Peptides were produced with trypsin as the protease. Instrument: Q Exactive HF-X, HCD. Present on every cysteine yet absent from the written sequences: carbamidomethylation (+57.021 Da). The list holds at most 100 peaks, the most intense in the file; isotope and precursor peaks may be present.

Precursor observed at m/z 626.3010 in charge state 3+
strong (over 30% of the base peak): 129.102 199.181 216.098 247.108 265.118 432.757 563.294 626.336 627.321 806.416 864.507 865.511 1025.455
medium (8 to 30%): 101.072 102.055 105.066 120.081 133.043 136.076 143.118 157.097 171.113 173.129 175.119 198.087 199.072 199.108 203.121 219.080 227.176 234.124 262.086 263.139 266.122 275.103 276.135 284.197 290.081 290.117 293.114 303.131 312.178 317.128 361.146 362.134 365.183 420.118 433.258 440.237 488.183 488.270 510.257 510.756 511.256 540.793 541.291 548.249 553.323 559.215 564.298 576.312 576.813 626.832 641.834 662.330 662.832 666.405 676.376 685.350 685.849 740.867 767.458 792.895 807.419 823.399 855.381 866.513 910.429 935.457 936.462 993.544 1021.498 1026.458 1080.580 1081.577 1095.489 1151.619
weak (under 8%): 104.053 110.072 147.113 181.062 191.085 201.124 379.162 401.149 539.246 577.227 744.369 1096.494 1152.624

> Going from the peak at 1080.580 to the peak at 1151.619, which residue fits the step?
The two peaks differ by 71.039; this matches alanine (A), residue mass 71.037.

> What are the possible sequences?
EYSQSMASEPTLLQHR
Confidence: 0.99

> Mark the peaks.
- y1 +R, 175.119
- y2 +H, 312.178
- y3 +Q, 440.237
- y4 +L, 553.323
- y5 +L, 666.405
- y6 +T, 767.458
- y7 +P, 864.507
- y7^2+, 432.757
- y8 +E, 993.544
- y9 +S, 1080.580
- y9^2+, 540.793
- y10 +A, 1151.619
- y10^2+, 576.312
- y11^2+ +M, 641.834
- y12^2+ +S, 685.350
- y14^2+ +SQ, 792.895
- b2 +EY, 293.114
- y8-H2O^2+, 488.270
- y13-NH3^2+, 740.867
- b2-H2O, 275.103
- b3-H2O, 362.134
- b5-H2O, 577.227
- a1, 102.055
- a2, 265.118
- int SMA, 290.117
- int SQS, 303.131
- int YSQ, 379.162
- immonium Q, 101.072
- immonium M, 104.053
- immonium H, 110.072
- immonium Y, 136.076
- a2 iso1, 266.122
- y7^2+ iso1, 433.258
- y9^2+ iso1, 541.291
- y10^2+ iso1, 576.813
- y12^2+ iso1, 685.849
- y7 iso1, 865.511
- y7 iso2, 866.513
- y9 iso1, 1081.577
- y10 iso1, 1152.624

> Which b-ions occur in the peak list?
b2.

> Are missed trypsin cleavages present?
Missed sites: 0.

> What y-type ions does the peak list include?
y1, y2, y3, y4, y5, y6, y7, y8, y9, y10, y11, y12 and y14.

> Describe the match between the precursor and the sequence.
The calculated m/z equals 626.3001; accordingly, the error equals +1.4 ppm.